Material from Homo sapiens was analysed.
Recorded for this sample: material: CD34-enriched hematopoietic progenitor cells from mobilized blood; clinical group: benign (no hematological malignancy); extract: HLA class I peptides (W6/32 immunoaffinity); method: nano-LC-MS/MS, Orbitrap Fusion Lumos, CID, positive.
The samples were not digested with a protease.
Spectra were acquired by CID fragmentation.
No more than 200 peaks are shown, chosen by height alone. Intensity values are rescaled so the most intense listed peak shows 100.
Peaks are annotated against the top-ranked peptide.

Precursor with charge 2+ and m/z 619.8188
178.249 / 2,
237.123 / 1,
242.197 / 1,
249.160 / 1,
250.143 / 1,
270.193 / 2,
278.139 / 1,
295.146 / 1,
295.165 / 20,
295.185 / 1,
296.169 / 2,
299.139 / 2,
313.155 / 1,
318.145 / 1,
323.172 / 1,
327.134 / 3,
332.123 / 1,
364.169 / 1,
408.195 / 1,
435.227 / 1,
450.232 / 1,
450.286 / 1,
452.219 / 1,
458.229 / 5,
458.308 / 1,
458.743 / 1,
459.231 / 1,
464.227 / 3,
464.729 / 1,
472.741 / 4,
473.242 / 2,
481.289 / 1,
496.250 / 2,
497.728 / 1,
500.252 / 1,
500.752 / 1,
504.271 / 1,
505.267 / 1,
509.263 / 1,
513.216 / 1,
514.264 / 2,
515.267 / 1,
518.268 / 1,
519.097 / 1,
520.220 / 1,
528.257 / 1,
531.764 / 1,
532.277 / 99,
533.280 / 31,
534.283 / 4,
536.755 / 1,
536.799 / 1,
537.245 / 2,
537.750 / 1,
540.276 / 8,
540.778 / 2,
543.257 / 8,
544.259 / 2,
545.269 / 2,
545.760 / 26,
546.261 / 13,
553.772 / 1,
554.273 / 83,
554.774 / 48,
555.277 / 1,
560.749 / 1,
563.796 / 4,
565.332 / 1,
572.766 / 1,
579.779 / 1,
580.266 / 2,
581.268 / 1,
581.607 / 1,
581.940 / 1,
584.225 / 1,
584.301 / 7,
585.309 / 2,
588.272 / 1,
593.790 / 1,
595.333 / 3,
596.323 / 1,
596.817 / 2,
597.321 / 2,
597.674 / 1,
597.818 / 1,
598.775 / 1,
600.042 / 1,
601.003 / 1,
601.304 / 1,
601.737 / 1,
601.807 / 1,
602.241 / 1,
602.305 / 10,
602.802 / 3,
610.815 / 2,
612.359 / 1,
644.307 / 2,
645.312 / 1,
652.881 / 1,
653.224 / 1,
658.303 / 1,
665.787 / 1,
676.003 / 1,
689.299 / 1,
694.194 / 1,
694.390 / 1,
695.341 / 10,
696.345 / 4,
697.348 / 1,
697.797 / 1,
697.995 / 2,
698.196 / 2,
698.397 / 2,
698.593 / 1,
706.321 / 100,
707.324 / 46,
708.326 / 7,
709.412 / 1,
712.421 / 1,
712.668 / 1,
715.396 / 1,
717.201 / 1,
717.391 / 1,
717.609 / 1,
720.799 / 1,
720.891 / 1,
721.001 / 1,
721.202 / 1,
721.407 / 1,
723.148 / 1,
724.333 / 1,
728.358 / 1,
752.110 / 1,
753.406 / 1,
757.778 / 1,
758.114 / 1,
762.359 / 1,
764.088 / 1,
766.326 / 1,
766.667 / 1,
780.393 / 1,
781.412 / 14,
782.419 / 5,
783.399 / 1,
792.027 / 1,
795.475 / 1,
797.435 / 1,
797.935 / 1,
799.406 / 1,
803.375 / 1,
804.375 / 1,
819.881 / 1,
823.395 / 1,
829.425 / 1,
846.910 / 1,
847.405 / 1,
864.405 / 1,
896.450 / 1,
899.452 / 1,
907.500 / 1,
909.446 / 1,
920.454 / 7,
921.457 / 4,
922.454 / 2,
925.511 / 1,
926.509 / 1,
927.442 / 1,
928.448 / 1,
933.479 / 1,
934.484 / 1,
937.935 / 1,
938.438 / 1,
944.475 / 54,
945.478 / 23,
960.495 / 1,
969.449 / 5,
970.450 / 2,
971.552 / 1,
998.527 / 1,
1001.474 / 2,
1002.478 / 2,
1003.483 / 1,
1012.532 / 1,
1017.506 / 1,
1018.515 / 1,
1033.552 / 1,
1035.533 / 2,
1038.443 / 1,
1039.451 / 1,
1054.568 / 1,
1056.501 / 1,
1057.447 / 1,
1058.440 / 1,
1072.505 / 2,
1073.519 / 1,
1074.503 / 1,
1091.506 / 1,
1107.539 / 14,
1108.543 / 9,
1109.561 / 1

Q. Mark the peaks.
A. 295.165 [y2 +YI], 458.229 [y3 +Y], 644.307 [y4 +W], 969.449 [y7 +PNN], 270.193 [b2 +RL], 481.289 [b4 +PN], 595.333 [b5 +N], 781.412 [b6 +W], 944.475 [b7 +Y], 472.741 [b7++], 1107.539 [b8 +Y], 554.273 [b8++], 927.442 [b7-NH3], 464.227 [b7-NH3++], 545.269 [b8-H2O++], 545.760 [b8-NH3++], 242.197 [a2], 610.815 [precursor-H2O++], 299.139 [int. YY-CO], 327.134 [int. YY], 513.216 [int. WYY], 296.169 [y2 isotope], 459.231 [y3 isotope], 464.729 [b7-NH3++ isotope], 473.242 [b7++ isotope], 546.261 [b8-NH3++ isotope], 554.774 [b8++ isotope], 555.277 [b8++ 2nd isotope], 645.312 [y4 isotope], 782.419 [b6 isotope], 928.448 [b7-NH3 isotope], 945.478 [b7 isotope], 970.450 [y7 isotope], 1108.543 [b8 isotope]

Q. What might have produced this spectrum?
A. RLPNNWYYI
How sure: very strong
Looks chimeric with: GYPPQYPPTAF, 2+, precursor 619.30. Ions: 237.123 [y2], 318.145 [b3], 435.227 [y4], 532.277 [y5], 543.257 [b5], 695.341 [y6], 706.321 [b6], 803.375 [b7], 823.395 [y7], 920.454 [y8], 1001.474 [b9], 1017.506 [y9], 1072.505 [b10]